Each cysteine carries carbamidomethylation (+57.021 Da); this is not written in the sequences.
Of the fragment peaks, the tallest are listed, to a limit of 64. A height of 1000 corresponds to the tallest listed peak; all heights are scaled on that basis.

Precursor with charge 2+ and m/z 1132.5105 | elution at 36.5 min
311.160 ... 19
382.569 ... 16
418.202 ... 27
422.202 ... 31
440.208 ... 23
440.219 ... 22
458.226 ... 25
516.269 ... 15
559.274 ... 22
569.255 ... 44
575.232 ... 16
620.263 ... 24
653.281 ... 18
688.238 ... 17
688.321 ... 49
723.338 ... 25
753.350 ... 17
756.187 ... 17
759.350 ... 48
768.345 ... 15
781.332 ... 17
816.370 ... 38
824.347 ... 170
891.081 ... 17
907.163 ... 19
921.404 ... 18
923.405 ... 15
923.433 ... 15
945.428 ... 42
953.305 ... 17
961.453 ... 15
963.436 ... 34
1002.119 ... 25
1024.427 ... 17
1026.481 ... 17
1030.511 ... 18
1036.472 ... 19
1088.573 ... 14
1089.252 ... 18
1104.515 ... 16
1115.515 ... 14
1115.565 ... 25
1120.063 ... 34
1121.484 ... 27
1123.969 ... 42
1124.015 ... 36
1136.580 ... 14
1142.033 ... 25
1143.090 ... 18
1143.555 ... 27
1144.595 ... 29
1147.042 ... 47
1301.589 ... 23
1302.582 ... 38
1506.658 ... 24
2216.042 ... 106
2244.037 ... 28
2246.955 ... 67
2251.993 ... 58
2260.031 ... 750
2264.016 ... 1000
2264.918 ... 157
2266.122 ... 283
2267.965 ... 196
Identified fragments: 620.263 is y5, 824.347 is y7 +GF, 923.433 is y8 +V, 1301.589 is y11 +YNT, 753.350 is y13++ +GF, 458.226 is b4, 688.321 is b6 +ET, 759.350 is b7 +A, 816.370 is b8 +G, 963.436 is b9 +F, 1121.484 is y10-NH3, 440.219 is b4-H2O, 569.255 is b5-H2O, 945.428 is b9-H2O, 1124.015 is precursor-NH3++, 2264.016 is precursor
Rank 1: EQVTETAGFYNTVGFNDDTR - 90%
Modified residues: none
Theoretical neutral mass: 2263.0029 Da
Mass error: +1.6 ppm
Matched intensity: 39%
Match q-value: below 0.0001
Taxon: Caulobacter vibrioides
Precursor neutral mass: 2263.006 Da

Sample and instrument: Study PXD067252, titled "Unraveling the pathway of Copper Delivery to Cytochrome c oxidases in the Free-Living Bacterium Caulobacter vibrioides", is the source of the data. Material from Caulobacter vibrioides NA1000 was analysed. Sample conditions: strain: NA1000; material: whole cells. Protein digestion was performed with trypsin. Instrument used: timsTOF Pro.